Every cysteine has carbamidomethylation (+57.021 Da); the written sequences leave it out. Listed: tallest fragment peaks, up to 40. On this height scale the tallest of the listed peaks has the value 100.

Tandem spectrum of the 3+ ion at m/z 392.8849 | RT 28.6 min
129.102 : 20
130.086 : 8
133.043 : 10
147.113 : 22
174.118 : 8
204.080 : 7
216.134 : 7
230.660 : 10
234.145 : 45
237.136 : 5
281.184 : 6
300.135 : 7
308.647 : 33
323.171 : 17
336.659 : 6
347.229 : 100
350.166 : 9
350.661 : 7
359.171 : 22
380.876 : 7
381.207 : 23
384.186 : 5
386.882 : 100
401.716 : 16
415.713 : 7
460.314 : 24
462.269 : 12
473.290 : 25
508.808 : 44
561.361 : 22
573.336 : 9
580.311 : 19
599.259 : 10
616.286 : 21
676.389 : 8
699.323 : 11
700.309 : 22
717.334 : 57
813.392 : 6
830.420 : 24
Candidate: CARLDTIISK (secure, 99%)
Theoretical neutral mass: 1175.6332 Da; Explained intensity: 86%; Bonds covered: 8 of 9; Observed mass: 1175.633 Da; Stretches of unproven order: R3-L4
Peak labels: {"147.113": "y1", "234.145": "y2", "347.229": "y3", "174.118": "y3²⁺", "460.314": "y4", "230.660": "y4²⁺", "561.361": "y5", "281.184": "y5²⁺", "676.389": "y6", "473.290": "y8²⁺", "508.808": "y9²⁺", "616.286": "b5", "308.647": "b5²⁺", "717.334": "b6", "359.171": "b6²⁺", "830.420": "b7", "415.713": "b7²⁺", "129.102": "y1-H2O", "130.086": "y1-NH3", "216.134": "y2-H2O", "599.259": "b5-NH3", "300.135": "b5-NH3²⁺", "699.323": "b6-H2O", "700.309": "b6-NH3", "350.166": "b6-H2O²⁺", "350.661": "b6-NH3²⁺", "813.392": "b7-NH3", "133.043": "a1", "204.080": "a2", "386.882": "parent-H2O³⁺"}

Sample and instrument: Experimental condition: run type: standard. Acquired with HCD fragmentation. The peptides are synthetic standards.